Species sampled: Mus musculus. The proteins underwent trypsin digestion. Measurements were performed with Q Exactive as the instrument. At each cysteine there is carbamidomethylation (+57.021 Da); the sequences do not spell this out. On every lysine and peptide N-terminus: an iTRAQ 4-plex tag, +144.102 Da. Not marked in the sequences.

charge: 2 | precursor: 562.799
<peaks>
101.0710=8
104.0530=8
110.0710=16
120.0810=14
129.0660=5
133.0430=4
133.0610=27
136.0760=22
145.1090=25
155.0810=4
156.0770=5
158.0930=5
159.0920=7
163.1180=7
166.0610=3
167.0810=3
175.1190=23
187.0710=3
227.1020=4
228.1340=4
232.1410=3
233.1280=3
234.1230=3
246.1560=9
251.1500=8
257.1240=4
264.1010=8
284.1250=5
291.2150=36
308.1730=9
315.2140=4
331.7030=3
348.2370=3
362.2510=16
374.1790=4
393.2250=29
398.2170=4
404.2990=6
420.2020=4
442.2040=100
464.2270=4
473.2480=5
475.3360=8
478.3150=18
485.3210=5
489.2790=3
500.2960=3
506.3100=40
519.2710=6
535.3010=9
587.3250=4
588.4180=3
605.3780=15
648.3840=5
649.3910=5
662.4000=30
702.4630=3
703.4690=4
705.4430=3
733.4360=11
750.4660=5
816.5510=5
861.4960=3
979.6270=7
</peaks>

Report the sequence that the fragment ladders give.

The precursor appears at m/z 562.799 with charge 2+; its neutral mass is 1123.583 Da.

From the N-terminus, the b series, with one proton (1.007) as its origin:
b1 246.1560: +245.1487 = T with the terminal +144.10
b2 393.2250: +147.0690 = F
b3 506.3100: +113.0850 = L/I
b4 605.3780: +99.0680 = V
b5 662.4000: +57.0220 = G
b6 733.4360: +71.0360 = A
b7 861.4960: +128.0600 = Q
The gap from the last b ion to the whole peptide (MH+, less water) is 245.08, which corresponds to maybe M + N; order not shown

Combined: TFLVGAQ[245.08]. These steps give only the mass of each gap. Each L may be isoleucine.

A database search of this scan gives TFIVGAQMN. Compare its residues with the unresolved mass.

MN weighs 245.083, for the gap of 245.08.
The whole peptide comes to 1123.582 Da, against 1123.583 measured.

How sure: 0.99
Fragment ions:
- y1, 133.0610
- y2, 264.1010
- b1, 246.1560
- b2, 393.2250
- b3, 506.3100
- b4, 605.3780
- b5, 662.4000
- b6, 733.4360
- b7, 861.4960
- a3, 478.3150
- a6, 705.4430
- int VGA, 228.1340
- int GAQ, 257.1240
- Q immonium, 101.0710
- M immonium, 104.0530
- F immonium, 120.0810
- tag ion, 145.1090